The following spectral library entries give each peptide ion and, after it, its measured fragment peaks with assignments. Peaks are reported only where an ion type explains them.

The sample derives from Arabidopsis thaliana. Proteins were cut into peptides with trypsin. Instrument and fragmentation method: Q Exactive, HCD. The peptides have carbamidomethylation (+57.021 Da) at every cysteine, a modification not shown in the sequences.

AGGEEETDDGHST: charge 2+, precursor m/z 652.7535
990.359 [21.8] y9
972.356 [33.9] y9-H2O
861.320 [50.8] y8
843.314 [47.0] y8-H2O
732.280 [100.0] y7
714.269 [46.5] y7-H2O
631.233 [54.4] y6
613.220 [55.4] y6-H2O
516.207 [60.1] y5
498.196 [48.1] y5-H2O
425.141 [21.4] internal DDGH
401.180 [46.3] y4
397.148 [14.3] internal DGHS
383.169 [35.1] y4-H2O
373.134 [12.7] internal GGEE
344.156 [54.8] y3
326.144 [14.3] y3-H2O
316.116 [21.5] y6 2+
315.130 [52.8] b4
310.114 [13.1] internal DGH
297.117 [12.4] b4-H2O
287.135 [53.2] a4
282.119 [12.3] internal GHS
244.093 [76.6] internal GGE
189.089 [10.7] y2-H2O
186.088 [81.4] b3
158.093 [11.4] a3
129.066 [64.2] b2
110.072 [68.9] immonium H
102.055 [47.4] y1-H2O
101.071 [19.0] a2
Certainty: 0.90

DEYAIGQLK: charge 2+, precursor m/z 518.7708
792.464 [46.7] y7
629.401 [71.9] y6
558.362 [58.9] y5
479.178 [7.5] b4
445.278 [65.4] y4
428.250 [4.8] y4-NH3
408.141 [24.7] b3
390.129 [5.8] b3-H2O
388.258 [4.9] y3
371.228 [6.1] y3-NH3
299.172 [23.6] internal IGQ
260.197 [22.5] y2
245.077 [71.5] b2
217.082 [86.5] a2
147.113 [26.7] y1
136.076 [100.0] immonium Y
130.087 [14.0] y1-NH3
129.103 [25.1] y1-H2O
102.055 [8.7] immonium E
101.071 [5.4] immonium Q
Certainty: 0.99